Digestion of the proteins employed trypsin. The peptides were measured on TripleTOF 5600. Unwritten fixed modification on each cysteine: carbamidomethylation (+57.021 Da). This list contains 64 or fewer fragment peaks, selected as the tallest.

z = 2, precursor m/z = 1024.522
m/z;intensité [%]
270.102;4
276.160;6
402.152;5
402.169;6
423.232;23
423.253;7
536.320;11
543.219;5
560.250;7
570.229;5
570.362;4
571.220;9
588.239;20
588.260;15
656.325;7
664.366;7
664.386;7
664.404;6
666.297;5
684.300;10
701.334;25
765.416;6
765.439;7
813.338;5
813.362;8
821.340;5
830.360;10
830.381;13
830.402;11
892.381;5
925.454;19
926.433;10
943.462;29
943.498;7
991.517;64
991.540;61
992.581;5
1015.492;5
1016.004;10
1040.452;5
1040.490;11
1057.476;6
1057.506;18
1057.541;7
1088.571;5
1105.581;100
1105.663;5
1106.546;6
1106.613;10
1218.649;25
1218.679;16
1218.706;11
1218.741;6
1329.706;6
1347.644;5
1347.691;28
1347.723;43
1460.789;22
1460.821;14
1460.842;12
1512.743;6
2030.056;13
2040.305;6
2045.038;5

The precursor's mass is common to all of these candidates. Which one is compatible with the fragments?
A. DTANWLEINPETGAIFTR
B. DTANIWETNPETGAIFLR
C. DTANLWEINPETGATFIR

A
Series b and y, matched ions: 15 for A, 5 for B and 12 for C.

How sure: high
Identified fragments:
1105.58	y10
991.52	y9
943.46	b8
1347.69	y12
701.33	b6
1218.65	y11
423.23	y3
1460.79	y13
588.24	b5
925.45	b8-H2O
1057.51	b9
536.32	y4
830.36	b7
1016.00	precursor-NH3^2
684.30	b6-NH3
926.43	b8-NH3
571.22	b5-NH3
664.39	y6
560.25	a5
402.17	b4
765.42	y7
1329.71	y12-H2O
570.23	b5-H2O
1015.49	precursor-H2O^2
1040.45	b9-NH3
813.34	b7-NH3